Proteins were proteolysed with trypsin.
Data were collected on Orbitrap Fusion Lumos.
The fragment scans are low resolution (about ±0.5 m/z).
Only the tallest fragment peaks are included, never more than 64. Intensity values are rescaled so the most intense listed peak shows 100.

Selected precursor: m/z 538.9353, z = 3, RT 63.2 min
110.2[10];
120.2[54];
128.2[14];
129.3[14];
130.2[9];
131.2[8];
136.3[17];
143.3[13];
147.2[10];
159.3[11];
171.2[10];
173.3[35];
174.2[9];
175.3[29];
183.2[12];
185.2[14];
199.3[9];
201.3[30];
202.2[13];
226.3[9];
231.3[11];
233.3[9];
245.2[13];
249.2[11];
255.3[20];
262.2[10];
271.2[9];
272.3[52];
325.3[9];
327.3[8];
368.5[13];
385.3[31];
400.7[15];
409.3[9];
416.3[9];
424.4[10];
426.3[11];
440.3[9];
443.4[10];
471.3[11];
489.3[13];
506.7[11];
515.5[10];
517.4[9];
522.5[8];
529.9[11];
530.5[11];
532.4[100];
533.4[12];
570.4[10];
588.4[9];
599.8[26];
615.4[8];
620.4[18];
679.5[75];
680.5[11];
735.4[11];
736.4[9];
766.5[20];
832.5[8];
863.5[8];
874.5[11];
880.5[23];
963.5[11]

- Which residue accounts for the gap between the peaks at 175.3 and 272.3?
  The difference is 97.0, which corresponds to proline (P), residue mass 97.1.

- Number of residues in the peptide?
  Residues: 14.

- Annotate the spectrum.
  175.3 -> y1 | 272.3 -> y2 | 385.3 -> y3 | 532.4 -> y4 | 679.5 -> y5 | 766.5 -> y6 | 880.5 -> y7 | 201.3 -> b2 | 489.3 -> b5 | 588.4 -> b6 | 735.4 -> b7 | 368.5 -> b7(2+) | 255.3 -> y2-17 | 471.3 -> b5-18 | 570.4 -> b6-18 | 173.3 -> a2 | 120.2 -> immonium F | 533.4 -> y4 isotope | 680.5 -> y5 isotope

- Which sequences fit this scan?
  VTSNSVM(ox)NSFFIPR (99%)

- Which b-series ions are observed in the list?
  b2, b5, b6 and b7.